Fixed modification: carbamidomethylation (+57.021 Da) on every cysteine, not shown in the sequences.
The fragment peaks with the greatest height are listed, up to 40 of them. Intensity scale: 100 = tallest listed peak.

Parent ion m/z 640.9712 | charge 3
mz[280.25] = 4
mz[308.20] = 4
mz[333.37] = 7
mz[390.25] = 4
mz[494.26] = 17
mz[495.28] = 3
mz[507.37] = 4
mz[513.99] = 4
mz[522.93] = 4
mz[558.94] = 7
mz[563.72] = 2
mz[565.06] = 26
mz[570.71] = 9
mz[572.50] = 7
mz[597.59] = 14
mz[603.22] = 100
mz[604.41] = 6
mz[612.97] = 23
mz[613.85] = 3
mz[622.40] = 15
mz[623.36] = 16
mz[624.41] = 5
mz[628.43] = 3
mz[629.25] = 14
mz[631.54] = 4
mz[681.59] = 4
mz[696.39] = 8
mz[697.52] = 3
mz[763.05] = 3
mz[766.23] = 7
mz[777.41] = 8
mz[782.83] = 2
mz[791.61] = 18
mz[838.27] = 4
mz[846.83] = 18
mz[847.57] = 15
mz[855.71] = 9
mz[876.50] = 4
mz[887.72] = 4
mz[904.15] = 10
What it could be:
- LPQGYHPNHVEEEWGK via the M+1 peak: 0.70
- LPQGYHPN(+0.98)HVEEEWGK: 0.15
- anything else: 0.15
A deamidated peptide is hard to tell from a heavier isotope of the unmodified one.
From protein: Microtubule-actin cross-linking factor 1, isoforms 1/2/3/4 (Macf1, Q9QXZ0) | Protein positions: 392-407 | Organism: Mus musculus | Observed mass: 1919.892 Da (M+1 peak)
Matched peaks (top candidate): y3 (390.25), y8++ (507.37), b9++ (522.93), y14+++ (570.71), b10++ (572.50), y15+++ (603.22), y10++ (612.97), y11++ (681.59), b6 (696.39), b6 iso1 (697.52), y12++ (763.05), y6 (777.41), y13++ (791.61), y14-H2O++ or y14-NH3++ (846.83), y14++ (855.71), y7 (876.50), b15++ (887.72), y15++ (904.15)

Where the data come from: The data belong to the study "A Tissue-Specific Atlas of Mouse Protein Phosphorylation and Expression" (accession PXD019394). The sample was taken from Mus musculus. The sample: run type: fraction series; material: brain; extract: whole proteome, in-gel tryptic digest; fraction: 1. The peptides come from proteins digested with trypsin. Data were collected with CID fragmentation on LTQ Orbitrap. The fragment scans are low resolution (about ±0.5 m/z).